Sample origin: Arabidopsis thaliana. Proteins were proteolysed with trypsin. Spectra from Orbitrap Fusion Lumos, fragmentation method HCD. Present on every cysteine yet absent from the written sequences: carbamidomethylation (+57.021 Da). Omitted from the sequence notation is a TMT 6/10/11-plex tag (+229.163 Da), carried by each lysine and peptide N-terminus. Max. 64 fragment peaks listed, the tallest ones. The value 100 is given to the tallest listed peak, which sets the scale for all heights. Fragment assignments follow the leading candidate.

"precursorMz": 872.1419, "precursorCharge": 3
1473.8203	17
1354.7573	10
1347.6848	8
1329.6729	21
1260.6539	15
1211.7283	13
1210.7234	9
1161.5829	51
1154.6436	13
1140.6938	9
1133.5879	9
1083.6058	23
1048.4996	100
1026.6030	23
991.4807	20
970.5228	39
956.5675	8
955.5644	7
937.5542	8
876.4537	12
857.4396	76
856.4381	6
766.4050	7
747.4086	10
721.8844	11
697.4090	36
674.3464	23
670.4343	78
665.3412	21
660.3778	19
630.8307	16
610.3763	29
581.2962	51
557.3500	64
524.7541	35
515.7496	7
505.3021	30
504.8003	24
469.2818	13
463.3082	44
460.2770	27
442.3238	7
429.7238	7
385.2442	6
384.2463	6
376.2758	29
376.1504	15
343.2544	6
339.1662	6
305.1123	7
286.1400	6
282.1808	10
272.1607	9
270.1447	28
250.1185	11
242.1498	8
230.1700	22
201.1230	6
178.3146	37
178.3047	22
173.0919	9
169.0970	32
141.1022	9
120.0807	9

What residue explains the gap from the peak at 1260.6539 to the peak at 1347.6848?
They sit 87.0309 apart, and that matches serine (S) (residue mass 87.0320).

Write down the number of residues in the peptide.
Residues: 20.

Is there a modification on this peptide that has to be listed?
Nope.

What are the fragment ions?
376.2758: y1
463.3082: y2
610.3763: y3
697.4090: y4
857.4396: y5
970.5228: y6
1083.6058: y7
1154.6436: y8
1354.7573: y10
660.3778: b4
747.4086: b5
876.4537: b6
991.4807: b7
1048.4996: b8
1161.5829: b9
1260.6539: b10
1347.6848: b11
1133.5879: y19-H2O^2
1329.6729: b11-H2O
201.1230: int(VT)
272.1607: int(SLA)
286.1400: int(DGL)
385.2442: int(SLAL)
120.0807: Imm-F
230.1700: intact tag

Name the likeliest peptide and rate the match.
TVTESEDGLVSLALICSFSK
How sure: near certain